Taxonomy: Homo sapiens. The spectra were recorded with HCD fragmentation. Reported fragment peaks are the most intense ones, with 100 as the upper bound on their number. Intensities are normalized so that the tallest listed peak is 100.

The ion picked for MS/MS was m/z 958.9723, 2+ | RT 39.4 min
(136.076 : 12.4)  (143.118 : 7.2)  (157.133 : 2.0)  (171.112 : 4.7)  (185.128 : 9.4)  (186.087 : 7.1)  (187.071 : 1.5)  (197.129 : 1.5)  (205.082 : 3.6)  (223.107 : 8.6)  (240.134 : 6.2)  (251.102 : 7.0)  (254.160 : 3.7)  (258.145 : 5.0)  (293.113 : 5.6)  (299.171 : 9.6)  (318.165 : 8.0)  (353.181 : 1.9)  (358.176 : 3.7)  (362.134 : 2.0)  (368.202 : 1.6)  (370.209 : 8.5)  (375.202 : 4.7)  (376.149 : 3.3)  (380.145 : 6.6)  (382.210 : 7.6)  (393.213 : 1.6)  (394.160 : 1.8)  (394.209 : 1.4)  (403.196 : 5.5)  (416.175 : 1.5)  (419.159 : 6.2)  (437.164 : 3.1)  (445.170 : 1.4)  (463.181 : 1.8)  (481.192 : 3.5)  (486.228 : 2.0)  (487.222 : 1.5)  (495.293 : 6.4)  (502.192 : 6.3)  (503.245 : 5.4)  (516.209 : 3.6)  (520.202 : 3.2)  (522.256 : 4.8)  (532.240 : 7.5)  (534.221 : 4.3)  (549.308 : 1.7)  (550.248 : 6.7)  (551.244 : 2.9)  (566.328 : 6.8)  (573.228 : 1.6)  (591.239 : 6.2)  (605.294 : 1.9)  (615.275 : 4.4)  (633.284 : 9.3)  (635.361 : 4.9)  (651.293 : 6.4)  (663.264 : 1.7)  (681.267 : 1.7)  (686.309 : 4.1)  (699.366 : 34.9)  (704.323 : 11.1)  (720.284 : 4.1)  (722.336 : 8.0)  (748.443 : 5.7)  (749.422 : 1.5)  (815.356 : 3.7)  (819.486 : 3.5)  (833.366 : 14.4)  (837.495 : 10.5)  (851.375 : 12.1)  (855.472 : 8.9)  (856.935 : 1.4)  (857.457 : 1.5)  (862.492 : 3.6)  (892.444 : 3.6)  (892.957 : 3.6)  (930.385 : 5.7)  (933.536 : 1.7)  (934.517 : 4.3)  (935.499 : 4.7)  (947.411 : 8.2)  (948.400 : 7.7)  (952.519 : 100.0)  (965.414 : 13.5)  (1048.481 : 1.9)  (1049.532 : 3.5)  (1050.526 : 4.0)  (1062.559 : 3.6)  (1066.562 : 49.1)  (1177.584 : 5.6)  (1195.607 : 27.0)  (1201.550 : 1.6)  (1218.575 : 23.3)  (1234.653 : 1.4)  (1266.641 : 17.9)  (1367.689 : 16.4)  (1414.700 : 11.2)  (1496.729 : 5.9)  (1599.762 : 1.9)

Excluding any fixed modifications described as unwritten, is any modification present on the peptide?
No reportable modification.

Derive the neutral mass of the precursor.
1915.930 Da = 2 × (m/z − 1.00728).

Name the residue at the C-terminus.
Aspartate, i.e. D.

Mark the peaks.
205.082 (y2); 318.165 (y3); 503.245 (y5); 699.366 (y7); 855.472 (y8); 952.519 (y9); 1066.562 (y10); 1195.607 (y11); 1266.641 (y12); 1367.689 (y13); 1496.729 (y14); 171.112 (b2); 258.145 (b3); 550.248 (b5); 651.293 (b6); 722.336 (b7); 851.375 (b8); 965.414 (b9); 1218.575 (b11); 1414.700 (b13); 1599.762 (b15); 856.935 (b16²⁺); 892.444 (b17²⁺); 187.071 (y2-H2O); 934.517 (y9-H2O); 935.499 (y9-NH3); 1049.532 (y10-NH3); 1177.584 (y11-H2O); 240.134 (b3-H2O); 403.196 (b4-H2O); 532.240 (b5-H2O); 633.284 (b6-H2O); 704.323 (b7-H2O); 833.366 (b8-H2O); 947.411 (b9-H2O); 948.400 (b9-NH3); 1201.550 (b11-NH3); 143.118 (a2); 522.256 (a5); 157.133 (internal LA-CO); 185.128 (internal LA); 186.087 (internal GQ); 197.129 (internal PV); 223.107 (internal SY-CO); 251.102 (internal SY); 254.160 (internal PR); 293.113 (internal YE); 299.171 (internal GQL); 362.134 (internal SYE-H2O); 368.202 (internal NPR); 370.209 (internal GQLA); 376.149 (internal YET-H2O); 380.145 (internal SYE); 382.210 (internal PVGQ); 394.160 (internal YET); 416.175 (internal TAEN); 481.192 (internal SYET); 495.293 (internal PVGQL); 566.328 (internal PVGQLA); 635.361 (internal PRPVGQ); 136.076 (imm Y)

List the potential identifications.
GLSYETAENPRPVGQLAD (confident, 99%)

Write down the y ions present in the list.
y2, y3, y5, y7, y8, y9, y10, y11, y12, y13 and y14.

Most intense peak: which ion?
m/z 952.519 is labelled y9, which refers to the last 9 residues (PRPVGQLAD), charge 1+.

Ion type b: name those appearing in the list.
b2, b3, b5, b6, b7, b8, b9, b11, b13, b15, b16 and b17.

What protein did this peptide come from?
Reticulon-1 (RTN1, Q16799), residues 365 to 382.